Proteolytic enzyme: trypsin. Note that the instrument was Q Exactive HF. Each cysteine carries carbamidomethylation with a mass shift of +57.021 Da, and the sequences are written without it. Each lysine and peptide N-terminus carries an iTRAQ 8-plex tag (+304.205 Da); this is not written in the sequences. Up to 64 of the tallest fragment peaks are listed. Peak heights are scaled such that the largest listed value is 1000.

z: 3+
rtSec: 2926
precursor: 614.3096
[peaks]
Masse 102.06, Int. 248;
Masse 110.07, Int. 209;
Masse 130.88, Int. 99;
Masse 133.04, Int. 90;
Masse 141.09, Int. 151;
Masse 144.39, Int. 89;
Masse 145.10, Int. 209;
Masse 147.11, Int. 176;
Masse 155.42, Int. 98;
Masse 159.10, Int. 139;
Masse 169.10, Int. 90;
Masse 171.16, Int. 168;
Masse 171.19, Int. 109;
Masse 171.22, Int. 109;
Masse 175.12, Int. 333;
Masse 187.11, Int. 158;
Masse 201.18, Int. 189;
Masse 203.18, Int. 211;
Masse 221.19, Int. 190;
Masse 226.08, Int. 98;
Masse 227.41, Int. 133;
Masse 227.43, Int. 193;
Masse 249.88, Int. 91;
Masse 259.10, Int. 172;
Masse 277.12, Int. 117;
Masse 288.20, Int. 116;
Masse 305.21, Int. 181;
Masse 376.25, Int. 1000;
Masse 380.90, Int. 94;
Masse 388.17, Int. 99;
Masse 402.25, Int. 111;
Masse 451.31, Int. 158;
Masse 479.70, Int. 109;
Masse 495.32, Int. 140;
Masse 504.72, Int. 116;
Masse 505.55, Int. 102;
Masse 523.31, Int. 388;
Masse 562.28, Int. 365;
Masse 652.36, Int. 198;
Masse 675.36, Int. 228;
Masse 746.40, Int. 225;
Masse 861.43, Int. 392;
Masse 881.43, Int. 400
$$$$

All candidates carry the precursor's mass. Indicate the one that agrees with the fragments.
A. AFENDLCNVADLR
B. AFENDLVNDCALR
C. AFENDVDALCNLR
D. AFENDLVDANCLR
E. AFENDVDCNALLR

C - AFENDVDALCNLR.

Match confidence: very strong
Fragment matches:
175.12 → y1
288.20 → y2
402.25 → y3
562.28 → y4
675.36 → y5
746.40 → y6
861.43 → y7
376.25 → b1
523.31 → b2
652.36 → b3
881.43 → b5
495.32 → a2
277.12 → int FE
102.06 → immonium E
133.04 → immonium C(cam)